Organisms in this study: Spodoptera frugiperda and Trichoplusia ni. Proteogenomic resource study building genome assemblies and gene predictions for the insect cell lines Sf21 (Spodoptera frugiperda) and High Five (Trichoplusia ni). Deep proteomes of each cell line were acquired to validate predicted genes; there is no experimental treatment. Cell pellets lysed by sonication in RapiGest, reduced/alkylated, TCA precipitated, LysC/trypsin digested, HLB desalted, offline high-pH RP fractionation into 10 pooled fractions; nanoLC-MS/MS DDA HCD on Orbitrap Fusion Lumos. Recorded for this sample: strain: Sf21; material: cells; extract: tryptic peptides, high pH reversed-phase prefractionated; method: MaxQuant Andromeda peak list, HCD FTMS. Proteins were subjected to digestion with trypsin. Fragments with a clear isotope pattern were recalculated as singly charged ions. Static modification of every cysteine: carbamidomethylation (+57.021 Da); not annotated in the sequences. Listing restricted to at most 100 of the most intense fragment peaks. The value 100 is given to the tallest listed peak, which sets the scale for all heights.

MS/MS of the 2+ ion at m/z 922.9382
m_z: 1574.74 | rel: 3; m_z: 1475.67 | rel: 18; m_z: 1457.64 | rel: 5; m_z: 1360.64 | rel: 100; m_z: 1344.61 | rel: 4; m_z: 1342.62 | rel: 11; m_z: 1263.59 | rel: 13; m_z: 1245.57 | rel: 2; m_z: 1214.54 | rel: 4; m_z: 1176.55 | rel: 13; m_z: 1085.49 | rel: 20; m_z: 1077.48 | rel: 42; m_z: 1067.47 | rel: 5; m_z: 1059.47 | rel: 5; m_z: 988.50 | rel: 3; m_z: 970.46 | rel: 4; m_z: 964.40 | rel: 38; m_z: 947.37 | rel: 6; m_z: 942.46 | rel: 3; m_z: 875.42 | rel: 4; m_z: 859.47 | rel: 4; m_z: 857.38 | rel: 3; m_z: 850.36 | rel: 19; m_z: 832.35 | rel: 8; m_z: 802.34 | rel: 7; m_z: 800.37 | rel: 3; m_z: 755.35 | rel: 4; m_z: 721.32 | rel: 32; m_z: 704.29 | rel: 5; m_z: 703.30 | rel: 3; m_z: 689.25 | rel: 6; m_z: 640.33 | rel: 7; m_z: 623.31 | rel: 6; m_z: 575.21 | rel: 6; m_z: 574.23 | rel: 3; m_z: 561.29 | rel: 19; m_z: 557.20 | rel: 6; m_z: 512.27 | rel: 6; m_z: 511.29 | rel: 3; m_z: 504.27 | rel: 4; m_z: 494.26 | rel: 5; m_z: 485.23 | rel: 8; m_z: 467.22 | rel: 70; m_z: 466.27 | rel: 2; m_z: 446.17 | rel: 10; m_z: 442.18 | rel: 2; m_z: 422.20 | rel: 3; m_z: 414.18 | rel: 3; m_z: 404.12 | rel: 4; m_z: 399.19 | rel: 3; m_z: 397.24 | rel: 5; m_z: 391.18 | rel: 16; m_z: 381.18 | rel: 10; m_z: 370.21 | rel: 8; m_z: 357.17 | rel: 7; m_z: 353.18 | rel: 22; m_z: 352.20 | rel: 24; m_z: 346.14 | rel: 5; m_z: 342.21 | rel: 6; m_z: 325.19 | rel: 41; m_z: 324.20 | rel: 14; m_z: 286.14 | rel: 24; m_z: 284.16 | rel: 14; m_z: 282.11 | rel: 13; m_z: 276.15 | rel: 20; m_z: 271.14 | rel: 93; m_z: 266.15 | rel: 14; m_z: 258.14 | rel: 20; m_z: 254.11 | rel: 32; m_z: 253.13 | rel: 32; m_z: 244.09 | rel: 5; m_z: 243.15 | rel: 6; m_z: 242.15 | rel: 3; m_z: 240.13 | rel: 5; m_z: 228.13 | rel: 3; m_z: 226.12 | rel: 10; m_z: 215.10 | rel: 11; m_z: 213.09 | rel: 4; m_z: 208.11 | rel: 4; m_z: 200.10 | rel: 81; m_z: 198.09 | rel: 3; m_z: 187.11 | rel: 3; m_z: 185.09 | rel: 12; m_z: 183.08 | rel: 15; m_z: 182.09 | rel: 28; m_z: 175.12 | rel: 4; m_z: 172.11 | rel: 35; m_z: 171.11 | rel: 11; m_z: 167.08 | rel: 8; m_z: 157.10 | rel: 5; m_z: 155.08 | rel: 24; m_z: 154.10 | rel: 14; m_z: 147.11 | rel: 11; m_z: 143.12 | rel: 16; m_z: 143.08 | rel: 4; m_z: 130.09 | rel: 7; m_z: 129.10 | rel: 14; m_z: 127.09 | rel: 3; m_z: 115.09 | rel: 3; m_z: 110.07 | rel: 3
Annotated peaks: 147.11 y1 +K, 276.15 y2 +E, 391.18 y3 +D, 504.27 y4 +L, 561.29 y5 +G, 721.32 y6 +C, 850.36 y7 +E, 964.40 y8 +N, 1077.48 y9 +L, 1176.55 y10 +V, 1263.59 y11 +S, 1360.64 y12 +P, 1475.67 y13 +D, 1574.74 y14 +V, 200.10 b2 +QA, 271.14 b3 +A, 370.21 b4 +V, 485.23 b5 +D, 129.10 y1-H2O, 130.09 y1-NH3, 258.14 y2-H2O, 703.30 y6-H2O, 704.29 y6-NH3, 832.35 y7-H2O, 947.37 y8-NH3, 1059.47 y9-H2O, 1245.57 y11-H2O, 1342.62 y12-H2O, 1457.64 y13-H2O, 182.09 b2-H2O, 183.08 b2-NH3, 253.13 b3-H2O, 254.11 b3-NH3, 352.20 b4-H2O, 353.18 b4-NH3, 467.22 b5-H2O, 172.11 a2, 243.15 a3, 342.21 a4, 115.09 AA-CO internal, 143.08 AA internal, 143.12 AV-CO internal, 157.10 PS-CO internal, 167.08 PS-H2O internal, 171.11 AV internal, 185.09 PS internal, 187.11 SV internal, 213.09 DP internal, 215.10 VD internal, 228.13 LN internal, 242.15 AAV internal, 244.09 NE internal, 266.15 PSV-H2O internal, 284.16 PSV internal, 286.14 AVD internal, 357.17 LNE internal, 397.24 PSVL internal, 399.19 VDPS internal, 404.12 NEC internal, 446.17 CGLD internal, 511.29 PSVLN internal, 640.33 PSVLNE internal
Top hit: QAAVDPSVLNECGLDEK (0.99)
Modifications: only the fixed ones
Molecular formula: C76H125N21O30S
Calculated monoisotopic mass: 1843.8622 Da
Precursor mass error: -0.2 ppm
Cleavages seen: 15 of 16
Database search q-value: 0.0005
Source protein: Eukaryotic translation initiation factor 2 subunit 1 (LOC118277519, Q8I6Y8)
Residues: 153-169
Organism: Spodoptera frugiperda
Residues whose order the peaks leave open: Q1-A2